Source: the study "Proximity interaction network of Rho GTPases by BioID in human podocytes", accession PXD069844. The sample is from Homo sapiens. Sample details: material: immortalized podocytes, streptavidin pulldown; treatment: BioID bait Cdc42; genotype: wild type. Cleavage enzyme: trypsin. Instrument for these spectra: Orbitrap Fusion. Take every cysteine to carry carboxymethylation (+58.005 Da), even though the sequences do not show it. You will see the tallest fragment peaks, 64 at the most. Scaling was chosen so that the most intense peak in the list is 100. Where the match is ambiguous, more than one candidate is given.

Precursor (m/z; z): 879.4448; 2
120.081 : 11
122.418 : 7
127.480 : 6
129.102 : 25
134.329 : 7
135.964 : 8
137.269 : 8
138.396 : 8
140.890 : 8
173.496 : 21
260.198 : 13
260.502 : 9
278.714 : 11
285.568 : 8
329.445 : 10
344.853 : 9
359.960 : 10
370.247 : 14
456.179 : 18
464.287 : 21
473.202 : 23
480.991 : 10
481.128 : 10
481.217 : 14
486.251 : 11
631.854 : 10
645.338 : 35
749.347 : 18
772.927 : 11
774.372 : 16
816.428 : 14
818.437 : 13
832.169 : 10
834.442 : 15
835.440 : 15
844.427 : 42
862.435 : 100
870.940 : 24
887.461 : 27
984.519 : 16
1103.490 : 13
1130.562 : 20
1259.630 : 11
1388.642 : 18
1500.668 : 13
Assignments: 645.338 = y6, 774.372 = y7 +E, 887.461 = y8 +L, 1130.562 = y10 +GW, 1388.642 = y12 +EE, 370.247 = b3 +KLQ, 984.519 = b8, 870.940 = precursor-17^2
First choice: KLQEEGWLEGELNGR
How sure: highly likely
Calculated mass: 1756.8744 Da
Mass error: +0.4 ppm
Backbone bonds with an ion: 5 of 14
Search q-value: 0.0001
Protein match: CD2-associated protein (CD2AP, Q9Y5K6)
Residues: 31-45
Order taken from the database: K1-Q3, G6-W7, G10-R15